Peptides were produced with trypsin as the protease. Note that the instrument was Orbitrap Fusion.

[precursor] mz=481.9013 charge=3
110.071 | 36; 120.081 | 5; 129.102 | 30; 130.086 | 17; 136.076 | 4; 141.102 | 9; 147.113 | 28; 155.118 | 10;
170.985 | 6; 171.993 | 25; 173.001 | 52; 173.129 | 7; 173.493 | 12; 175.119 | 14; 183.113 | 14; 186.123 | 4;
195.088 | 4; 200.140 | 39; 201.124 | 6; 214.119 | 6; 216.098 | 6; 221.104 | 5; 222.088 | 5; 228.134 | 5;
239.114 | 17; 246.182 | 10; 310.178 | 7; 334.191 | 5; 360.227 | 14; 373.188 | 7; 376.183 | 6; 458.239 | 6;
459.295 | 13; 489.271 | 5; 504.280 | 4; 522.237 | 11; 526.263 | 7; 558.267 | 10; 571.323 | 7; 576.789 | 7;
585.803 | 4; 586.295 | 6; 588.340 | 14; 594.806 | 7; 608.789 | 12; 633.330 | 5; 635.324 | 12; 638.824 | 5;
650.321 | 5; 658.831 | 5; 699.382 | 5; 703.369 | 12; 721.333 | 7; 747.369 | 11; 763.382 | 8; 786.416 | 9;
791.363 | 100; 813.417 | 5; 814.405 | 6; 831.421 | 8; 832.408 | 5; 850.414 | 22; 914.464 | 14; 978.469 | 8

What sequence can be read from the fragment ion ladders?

For the precursor at m/z 481.9013 in charge state 3+, the neutral mass is 1442.682 Da.

y ions: C-terminus first, starting mass water plus a proton (19.018):
y1 147.113: +128.095 = K
y2 246.182: +99.069 = V
y3 360.227: +114.045 = N
y4 459.295: +99.068 = V
y5 588.340: +129.045 = E
y6 703.369: +115.029 = D
y7 831.421: +128.052 = Q
y8 978.469: +147.048 = M(+15.99)
From the last y ion up to MH+: 465.22 = an unresolved gap

Partial sequence: [465.22]M[Oxidation]QDEVNVK.

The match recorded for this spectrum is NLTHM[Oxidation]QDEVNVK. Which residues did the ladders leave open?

Gap 465.22 -> NLTH (465.234)
Total: 1442.682 Da calculated, 1442.682 Da from the precursor.

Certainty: 0.99
Peaks accounted for:
110.071 H immonium
129.102 y1-H2O
130.086 y1-NH3
147.113 y1
200.140 a2
228.134 b2
246.182 y2
360.227 y3
459.295 y4
526.263 y9-CH4SO++
558.267 y9++
571.323 y5-NH3
576.789 y10-CH4SO++
588.340 y5
608.789 y10++
703.369 y6
813.417 y7-H2O
814.405 y7-NH3
831.421 y7
914.464 y8-CH4SO
978.469 y8
Apparently also in the isolation window: ISQLEM[Oxidation]AR [z=2] - y1 175.119, b2 201.124, y4 522.237, y5 635.324, y6 763.382, y7 850.414